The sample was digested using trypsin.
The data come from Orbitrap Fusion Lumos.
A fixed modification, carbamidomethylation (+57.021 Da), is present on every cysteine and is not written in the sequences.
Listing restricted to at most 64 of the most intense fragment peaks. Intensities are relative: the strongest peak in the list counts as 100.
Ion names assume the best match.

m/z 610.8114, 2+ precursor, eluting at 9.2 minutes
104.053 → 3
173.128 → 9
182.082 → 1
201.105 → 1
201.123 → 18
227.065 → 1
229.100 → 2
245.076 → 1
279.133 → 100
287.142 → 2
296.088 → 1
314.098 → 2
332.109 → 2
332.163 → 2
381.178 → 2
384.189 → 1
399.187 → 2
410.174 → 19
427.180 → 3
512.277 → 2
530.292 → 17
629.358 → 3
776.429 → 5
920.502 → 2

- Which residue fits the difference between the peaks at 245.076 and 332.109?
  The gap comes to 87.033. The residue that fits is serine (S), residue mass 87.032.

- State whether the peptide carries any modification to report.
  No, none to report.

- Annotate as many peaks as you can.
  530.292: y5 | 776.429: y7 | 629.358: y6 | 427.180: b4-H2O | 314.098: b3-H2O | 332.109: b3 | 512.277: y5-H2O | 245.076: b2 | 227.065: b2-H2O

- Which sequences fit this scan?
  - EDSIFVPGTQK | confident

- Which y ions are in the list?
  y5, y6 and y7.

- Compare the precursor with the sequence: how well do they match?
  The error is -0.2 ppm relative to the theoretical m/z of 610.8115.

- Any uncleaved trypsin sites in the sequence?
  It has none.

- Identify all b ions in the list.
  b2 and b3.